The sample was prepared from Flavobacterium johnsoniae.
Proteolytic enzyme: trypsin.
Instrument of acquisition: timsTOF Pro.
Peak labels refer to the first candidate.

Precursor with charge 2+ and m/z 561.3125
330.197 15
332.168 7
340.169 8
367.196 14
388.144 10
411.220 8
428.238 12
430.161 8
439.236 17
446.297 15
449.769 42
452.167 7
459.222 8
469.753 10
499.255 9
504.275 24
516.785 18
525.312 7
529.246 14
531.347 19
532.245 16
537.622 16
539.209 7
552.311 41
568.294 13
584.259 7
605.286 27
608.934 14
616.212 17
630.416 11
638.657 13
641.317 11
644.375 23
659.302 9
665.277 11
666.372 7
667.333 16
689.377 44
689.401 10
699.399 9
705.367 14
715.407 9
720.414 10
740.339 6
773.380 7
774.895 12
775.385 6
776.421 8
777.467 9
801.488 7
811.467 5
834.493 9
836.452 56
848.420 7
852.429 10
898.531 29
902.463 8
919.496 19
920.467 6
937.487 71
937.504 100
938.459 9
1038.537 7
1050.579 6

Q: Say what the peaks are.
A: 446.297 y4+; 689.377 y6+; 836.452 y7+; 937.504 y8+; 1050.579 y9+; 919.496 y8-H2O+; 920.467 y8-NH3+; 516.785 y9-H2O++; 659.302 b6-NH3+; 552.311 prec-H2O++

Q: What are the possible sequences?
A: AITFENLVSK [99%]

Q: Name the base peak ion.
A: m/z 937.504 corresponds to y8+, i.e. the last 8 residues (TFENLVSK), charge 1+.

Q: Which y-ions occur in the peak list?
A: y4, y6, y7, y8 and y9.

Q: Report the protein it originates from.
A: histidine kinase (SAMN05444388_101500, A0A1M5GP24), residues 448 to 457; it is shared, with other genes numbering 1.

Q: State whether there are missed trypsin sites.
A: No missed sites.